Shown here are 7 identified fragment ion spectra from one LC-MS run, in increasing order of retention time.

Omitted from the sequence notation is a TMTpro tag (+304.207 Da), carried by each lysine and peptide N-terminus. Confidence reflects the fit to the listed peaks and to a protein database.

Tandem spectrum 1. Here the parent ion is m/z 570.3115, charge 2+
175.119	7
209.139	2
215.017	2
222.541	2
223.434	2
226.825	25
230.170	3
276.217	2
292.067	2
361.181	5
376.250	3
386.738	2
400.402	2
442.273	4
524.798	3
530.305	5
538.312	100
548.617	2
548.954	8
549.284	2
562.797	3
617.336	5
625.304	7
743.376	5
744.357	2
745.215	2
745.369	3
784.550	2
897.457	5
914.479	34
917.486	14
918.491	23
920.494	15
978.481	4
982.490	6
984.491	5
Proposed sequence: AM[Oxidation]SQNLR
ID confidence: strong
Not ruled out: none close
Annotation: 175.119 is y1, 376.250 is b1, 530.305 is y4, 538.312 is precursor-64^2+, 617.336 is y5

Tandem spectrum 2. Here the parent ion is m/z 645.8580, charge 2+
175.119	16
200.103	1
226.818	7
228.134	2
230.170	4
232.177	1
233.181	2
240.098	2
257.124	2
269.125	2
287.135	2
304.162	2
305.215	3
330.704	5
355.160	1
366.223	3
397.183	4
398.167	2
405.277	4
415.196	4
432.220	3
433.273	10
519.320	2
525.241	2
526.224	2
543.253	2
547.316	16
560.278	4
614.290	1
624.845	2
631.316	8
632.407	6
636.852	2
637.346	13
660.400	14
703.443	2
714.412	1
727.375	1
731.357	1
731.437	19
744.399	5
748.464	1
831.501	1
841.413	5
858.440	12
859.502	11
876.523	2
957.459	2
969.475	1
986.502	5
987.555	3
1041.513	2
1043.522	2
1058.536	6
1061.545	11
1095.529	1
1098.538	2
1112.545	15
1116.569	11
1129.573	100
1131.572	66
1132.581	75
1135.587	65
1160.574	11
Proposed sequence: QNLAQQER
ID confidence: very strong
Not ruled out: none close
Annotation: 175.119 is y1, 287.135 is y2-17, 304.162 is y2, 305.215 is cleaved tag, 405.277 is a1, 415.196 is y3-17, 432.220 is y3, 433.273 is b1, 519.320 is a2, 543.253 is y4-17, 547.316 is b2, 560.278 is y4, 614.290 is y5-17, 631.316 is y5, 632.407 is a3, 636.852 is precursor-18^2+, 637.346 is precursor-17^2+, 660.400 is b3, 703.443 is a4, 714.412 is b4-17, 727.375 is y6-17, 731.437 is b4, 744.399 is y6, 831.501 is a5, 841.413 is y7-17, 858.440 is y7, 859.502 is b5, 987.555 is b6

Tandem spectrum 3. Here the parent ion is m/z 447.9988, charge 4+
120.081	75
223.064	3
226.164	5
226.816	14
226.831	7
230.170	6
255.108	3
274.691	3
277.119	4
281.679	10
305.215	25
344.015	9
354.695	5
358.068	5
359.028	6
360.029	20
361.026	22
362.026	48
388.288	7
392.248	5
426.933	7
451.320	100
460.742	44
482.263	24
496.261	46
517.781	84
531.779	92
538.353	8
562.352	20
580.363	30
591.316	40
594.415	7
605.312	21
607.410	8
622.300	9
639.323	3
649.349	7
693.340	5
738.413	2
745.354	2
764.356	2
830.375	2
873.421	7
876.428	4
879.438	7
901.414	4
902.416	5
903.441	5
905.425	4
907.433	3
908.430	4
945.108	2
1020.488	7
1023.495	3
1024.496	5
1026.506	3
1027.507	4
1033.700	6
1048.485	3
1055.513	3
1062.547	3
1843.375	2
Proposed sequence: SAADRDAAFEK
ID confidence: very strong
Not ruled out: none close
Annotation: 120.081 is imm F, 226.164 is y1^2+, 277.119 is int(FE), 281.679 is y2-18^2+, 305.215 is cleaved tag, 392.248 is b1, 451.320 is y1, 460.742 is b6^2+, 496.261 is b7^2+, 531.779 is b8^2+, 562.352 is y2-18, 580.363 is y2, 605.312 is b9^2+, 649.349 is b4, 903.441 is b6-17, 1062.547 is b8

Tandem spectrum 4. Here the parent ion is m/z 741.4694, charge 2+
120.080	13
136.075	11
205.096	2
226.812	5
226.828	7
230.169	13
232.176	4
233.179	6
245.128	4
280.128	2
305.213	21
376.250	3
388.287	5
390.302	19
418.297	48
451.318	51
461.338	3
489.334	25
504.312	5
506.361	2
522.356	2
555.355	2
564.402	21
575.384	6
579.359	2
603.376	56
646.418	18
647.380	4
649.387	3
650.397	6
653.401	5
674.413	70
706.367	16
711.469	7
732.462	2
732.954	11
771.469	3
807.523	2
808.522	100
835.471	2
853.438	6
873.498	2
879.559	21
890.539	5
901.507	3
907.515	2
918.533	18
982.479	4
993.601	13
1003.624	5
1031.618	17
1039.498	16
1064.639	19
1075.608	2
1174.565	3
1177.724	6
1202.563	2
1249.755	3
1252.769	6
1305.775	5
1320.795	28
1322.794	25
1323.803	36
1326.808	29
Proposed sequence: LANAPFIK
ID confidence: very strong
Not ruled out: none close
Annotation: 120.080 is imm F, 245.128 is int(PF), 305.213 is cleaved tag, 390.302 is a1, 418.297 is b1, 451.318 is y1, 461.338 is a2, 489.334 is b2, 564.402 is y2, 575.384 is a3, 603.376 is b3, 646.418 is a4, 674.413 is b4, 711.469 is y3, 732.462 is precursor-18^2+, 732.954 is precursor-17^2+, 771.469 is b5, 808.522 is y4, 879.559 is y5, 890.539 is a6, 901.507 is b6-17, 918.533 is b6, 993.601 is y6, 1003.624 is a7, 1031.618 is b7, 1064.639 is y7
Another precursor seems to contribute: AQSDFEGYFGG (2+, m/z 741.35): 280.128 is y3, 504.312 is b2, 706.367 is b4, 853.438 is b5, 982.479 is b6, 1039.498 is b7, 1202.563 is b8

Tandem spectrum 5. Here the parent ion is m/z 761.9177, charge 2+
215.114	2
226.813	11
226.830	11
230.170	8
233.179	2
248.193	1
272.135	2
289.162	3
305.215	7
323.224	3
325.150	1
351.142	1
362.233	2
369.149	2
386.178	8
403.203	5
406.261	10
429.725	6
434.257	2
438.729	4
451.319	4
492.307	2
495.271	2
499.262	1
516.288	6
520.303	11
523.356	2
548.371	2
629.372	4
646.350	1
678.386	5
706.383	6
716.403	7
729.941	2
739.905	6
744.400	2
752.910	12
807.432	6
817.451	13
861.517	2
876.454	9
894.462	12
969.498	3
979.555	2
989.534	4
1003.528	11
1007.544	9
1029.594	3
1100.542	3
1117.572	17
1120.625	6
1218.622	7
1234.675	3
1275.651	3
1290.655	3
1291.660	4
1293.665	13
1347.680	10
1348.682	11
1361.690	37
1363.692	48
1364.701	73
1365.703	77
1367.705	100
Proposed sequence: TNWTSLLNGGR
ID confidence: very strong
Not ruled out: none close
Annotation: 215.114 is y2-17, 272.135 is y3-17, 289.162 is y3, 305.215 is cleaved tag, 386.178 is y4-17, 403.203 is y4, 406.261 is b1, 492.307 is a2, 499.262 is y5-17, 516.288 is y5, 520.303 is b2, 629.372 is y6, 678.386 is a3, 706.383 is b3, 716.403 is y7, 752.910 is precursor-18^2+, 807.432 is b4, 817.451 is y8, 876.454 is b5-18, 894.462 is b5, 979.555 is a6, 989.534 is b6-18, 1003.528 is y9, 1007.544 is b6, 1100.542 is y10-17, 1117.572 is y10, 1120.625 is b7, 1234.675 is b8

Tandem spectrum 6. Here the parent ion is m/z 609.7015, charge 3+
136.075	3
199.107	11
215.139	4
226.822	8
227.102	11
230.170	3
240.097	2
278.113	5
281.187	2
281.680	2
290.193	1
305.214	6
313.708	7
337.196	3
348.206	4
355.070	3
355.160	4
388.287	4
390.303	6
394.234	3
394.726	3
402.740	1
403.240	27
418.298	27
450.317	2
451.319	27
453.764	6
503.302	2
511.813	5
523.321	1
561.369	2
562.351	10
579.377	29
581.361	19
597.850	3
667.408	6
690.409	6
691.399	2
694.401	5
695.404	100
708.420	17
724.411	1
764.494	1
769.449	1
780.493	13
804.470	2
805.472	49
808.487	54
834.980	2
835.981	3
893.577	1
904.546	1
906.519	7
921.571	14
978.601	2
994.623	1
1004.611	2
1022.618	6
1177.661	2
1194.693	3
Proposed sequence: IYNILTPEQK
ID confidence: very strong
Not ruled out: none close
Annotation: 136.075 is imm Y, 199.107 is int(TP), 215.139 is int(LT), 227.102 is int(PE), 278.113 is int(YN), 281.680 is y2-17^2+, 290.193 is y2^2+, 305.214 is cleaved tag, 355.160 is int(PEQ), 390.303 is a1, 394.234 is y4-18^2+, 394.726 is y4-17^2+, 403.240 is y4^2+, 418.298 is b1, 451.319 is y1, 453.764 is y5^2+, 561.369 is y2-18, 562.351 is y2-17, 579.377 is y2, 581.361 is b2, 667.408 is a3, 690.409 is y3-18, 691.399 is y3-17, 695.404 is b3, 708.420 is y3, 780.493 is a4, 805.472 is y4, 808.487 is b4, 893.577 is a5, 904.546 is b5-17, 906.519 is y5, 921.571 is b5, 994.623 is a6, 1004.611 is b6-18, 1022.618 is b6

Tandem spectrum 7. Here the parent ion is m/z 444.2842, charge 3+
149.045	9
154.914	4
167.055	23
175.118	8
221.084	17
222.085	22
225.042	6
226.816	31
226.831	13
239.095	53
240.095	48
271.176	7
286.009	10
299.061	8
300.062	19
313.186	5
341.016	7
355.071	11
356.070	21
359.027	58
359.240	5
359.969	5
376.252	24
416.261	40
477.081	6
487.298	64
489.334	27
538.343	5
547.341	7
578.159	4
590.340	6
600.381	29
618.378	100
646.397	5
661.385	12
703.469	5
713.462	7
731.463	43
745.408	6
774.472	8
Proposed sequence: AIEIIAGALR
ID confidence: very strong
Not ruled out: none close
Annotation: 175.118 is y1, 271.176 is y2-17, 313.186 is int(IAGA), 359.240 is y3, 376.252 is b1, 416.261 is y4, 487.298 is y5, 489.334 is b2, 600.381 is y6, 618.378 is b3, 703.469 is a4, 713.462 is y7, 731.463 is b4

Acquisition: Protease for the digest: trypsin. Measured on Orbitrap Fusion Lumos.